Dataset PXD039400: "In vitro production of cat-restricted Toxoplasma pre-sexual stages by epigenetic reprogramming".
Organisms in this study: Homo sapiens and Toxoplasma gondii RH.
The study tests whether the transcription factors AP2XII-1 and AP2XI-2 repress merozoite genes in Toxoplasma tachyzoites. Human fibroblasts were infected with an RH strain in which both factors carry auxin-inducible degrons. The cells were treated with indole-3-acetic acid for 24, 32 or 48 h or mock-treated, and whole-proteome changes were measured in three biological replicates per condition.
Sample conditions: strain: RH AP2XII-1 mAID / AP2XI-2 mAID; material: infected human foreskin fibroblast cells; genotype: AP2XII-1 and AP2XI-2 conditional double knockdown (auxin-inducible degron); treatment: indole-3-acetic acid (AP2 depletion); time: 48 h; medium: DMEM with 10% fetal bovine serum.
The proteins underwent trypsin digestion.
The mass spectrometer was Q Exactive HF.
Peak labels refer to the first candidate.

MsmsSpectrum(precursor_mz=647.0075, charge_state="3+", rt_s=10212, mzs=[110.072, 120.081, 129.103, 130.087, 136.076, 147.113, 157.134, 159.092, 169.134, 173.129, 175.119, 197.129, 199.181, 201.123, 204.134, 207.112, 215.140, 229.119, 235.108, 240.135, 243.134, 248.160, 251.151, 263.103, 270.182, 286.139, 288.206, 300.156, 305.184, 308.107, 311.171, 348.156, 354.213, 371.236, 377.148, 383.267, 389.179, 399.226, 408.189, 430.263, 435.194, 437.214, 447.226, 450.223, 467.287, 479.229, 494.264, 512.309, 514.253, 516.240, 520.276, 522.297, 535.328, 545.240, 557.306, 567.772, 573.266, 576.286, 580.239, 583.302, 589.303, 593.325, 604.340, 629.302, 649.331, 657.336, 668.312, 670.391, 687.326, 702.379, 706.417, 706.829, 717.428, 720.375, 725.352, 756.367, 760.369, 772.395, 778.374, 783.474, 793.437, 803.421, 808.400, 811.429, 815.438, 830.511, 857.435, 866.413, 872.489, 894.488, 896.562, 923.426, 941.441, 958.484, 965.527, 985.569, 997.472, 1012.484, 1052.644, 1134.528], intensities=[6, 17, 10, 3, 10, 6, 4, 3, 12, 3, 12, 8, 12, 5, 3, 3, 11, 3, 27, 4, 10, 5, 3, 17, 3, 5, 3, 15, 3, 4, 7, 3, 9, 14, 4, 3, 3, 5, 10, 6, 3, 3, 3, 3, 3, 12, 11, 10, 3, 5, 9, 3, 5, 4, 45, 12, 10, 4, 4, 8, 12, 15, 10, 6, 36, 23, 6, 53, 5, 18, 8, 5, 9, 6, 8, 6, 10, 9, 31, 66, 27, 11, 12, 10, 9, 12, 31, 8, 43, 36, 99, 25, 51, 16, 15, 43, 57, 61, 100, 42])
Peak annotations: 147.11 -> y1+ +K; 248.16 -> y2+ +T; 408.19 -> y3+ +C[Carbamidomethyl]; 479.23 -> y4+ +A; 649.33 -> y6+ +GL; 778.37 -> y7+ +E; 941.44 -> y8+ +Y; 1012.48 -> y9+ +A; 808.40 -> y14++; 129.10 -> y1-H2O+; 130.09 -> y1-NH3+; 760.37 -> y7-H2O+; 923.43 -> y8-H2O+; 199.18 -> a2+; 300.16 -> internal EGL; 311.17 -> internal PVN; 377.15 -> internal NFD; 573.27 -> internal PVNFD; 120.08 -> F immonium; 136.08 -> Y immonium
Shortlist:
1) LLPVNFDKAYEGLAC[Carbamidomethyl]TK (prob. 99%)
Error: +4.4 ppm
Share of listed intensity explained: 23%
Bond coverage: 9 of 16
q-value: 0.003
Measured neutral mass: 1938.001 Da
Order not shown by the fragments: L1-P3, V4-K8, G12-L13